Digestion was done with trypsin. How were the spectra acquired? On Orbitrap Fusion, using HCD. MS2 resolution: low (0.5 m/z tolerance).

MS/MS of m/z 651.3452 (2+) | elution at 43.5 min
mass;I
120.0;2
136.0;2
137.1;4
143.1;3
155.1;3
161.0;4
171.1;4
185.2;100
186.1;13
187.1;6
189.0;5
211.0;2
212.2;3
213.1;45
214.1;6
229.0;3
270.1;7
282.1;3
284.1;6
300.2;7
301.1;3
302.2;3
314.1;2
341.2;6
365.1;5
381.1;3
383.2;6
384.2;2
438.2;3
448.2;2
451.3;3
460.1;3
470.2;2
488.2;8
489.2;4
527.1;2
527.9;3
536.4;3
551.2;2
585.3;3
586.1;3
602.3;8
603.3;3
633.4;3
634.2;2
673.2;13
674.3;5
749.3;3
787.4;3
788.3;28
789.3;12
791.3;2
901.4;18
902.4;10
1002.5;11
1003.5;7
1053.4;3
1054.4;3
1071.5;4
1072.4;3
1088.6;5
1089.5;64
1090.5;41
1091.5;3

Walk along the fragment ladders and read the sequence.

In neutral form, the 2+ precursor at m/z 651.3452 has a mass of 1300.676 Da.

y ladder, read from the C-terminal end, beginning with water plus a proton (19.018):
y(n) 155.1: +136.1 = an unresolved gap
y(n) 270.1: +115.0 = D
y(n) 341.2: +71.1 = A
y(n) 488.2: +147.0 = F
y(n) 602.3: +114.1 = N
y(n) 673.2: +70.9 = A
y(n) 788.3: +115.1 = D
y(n) 901.4: +113.1 = L/I
y(n) 1002.5: +101.1 = T
y(n) 1089.5: +87.0 = S
Spacing between the final y ion and MH+: 212.2 = a gap that could be D + P, or L/I + V

Beginning at a proton (1.007), read the b ions from the N-terminus:
b2 213.1: +212.1 = a gap that could be D + P, or L/I + V
b3 300.2: +87.1 = S

Partial sequence: [212.1]STLDANFAD[136.1]. L = Leu or Ile.

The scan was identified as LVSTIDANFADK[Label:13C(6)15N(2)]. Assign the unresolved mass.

Gap 212.1 -> LV (212.152)
Gap 136.1 -> K[Label:13C(6)15N(2)] (136.109)
Whole peptide: calculated 1300.675 Da, measured 1300.676.

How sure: secure
Identified fragments:
155.1  y1 +K[Label:13C(6)15N(2)]
270.1  y2 +D
341.2  y3 +A
488.2  y4 +F
602.3  y5 +N
673.2  y6 +A
788.3  y7 +D
901.4  y8 +I
451.3  y8++
1002.5  y9 +T
1089.5  y10 +S
213.1  b2 +LV
300.2  b3 +S
137.1  y1-H2O
470.2  y4-H2O
585.3  y5-NH3
1071.5  y10-H2O
282.1  b3-H2O
383.2  b4-H2O
185.2  a2
120.0  F immonium
384.2  b4-H2O M+1
489.2  y4 M+1
603.3  y5 M+1
674.3  y6 M+1
789.3  y7 M+1
902.4  y8 M+1
1003.5  y9 M+1
1090.5  y10 M+1